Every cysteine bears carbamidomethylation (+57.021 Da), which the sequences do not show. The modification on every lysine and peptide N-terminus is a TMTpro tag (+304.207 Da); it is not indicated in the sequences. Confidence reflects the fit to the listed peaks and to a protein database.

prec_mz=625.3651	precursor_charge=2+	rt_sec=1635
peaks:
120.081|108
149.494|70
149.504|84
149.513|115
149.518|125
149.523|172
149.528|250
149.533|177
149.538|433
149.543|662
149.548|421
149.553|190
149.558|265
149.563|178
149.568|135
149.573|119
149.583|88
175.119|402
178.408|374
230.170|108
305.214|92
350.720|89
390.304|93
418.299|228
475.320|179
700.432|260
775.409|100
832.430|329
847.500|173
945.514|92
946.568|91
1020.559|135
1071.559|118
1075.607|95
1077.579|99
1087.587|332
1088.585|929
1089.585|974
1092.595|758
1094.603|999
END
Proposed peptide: LGPQFVER (99%)
Molecular formula: C51[13C]7H93N13[15N]2O15; Backbone bonds with an ion: 6 of 7; From protein: 5'(3')-deoxyribonucleotidase, cytosolic type (NT5C, Q8TCD5); Organism: Homo sapiens; Peptide ends: one end was not made by the enzyme; Residues the ladder does not order: P3-Q4
Peaks accounted for:
y1 +R 175.12
y6 775.41
y7 +G 832.43
b1 +L 418.30
b2 +G 475.32
b4 +PQ 700.43
b5 +F 847.50
b6 +V 946.57
b7 +E 1075.61
a1 390.30
immonium F 120.08
intact tag 305.21

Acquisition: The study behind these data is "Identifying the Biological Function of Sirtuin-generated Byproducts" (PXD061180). The sample was taken from Homo sapiens. Conditions of this sample: strain: HCT116; material: cell lysate; extract: soluble fraction after 48-58 °C heat gradient; multiplexed treatments: water control, O-acetyl-ADP-ribose, ADP-ribose, nicotinamide, NAD, AMP (1 mM each). The sample was digested using trypsin. Fragmentation was carried out by HCD, with Orbitrap Fusion Lumos as the instrument.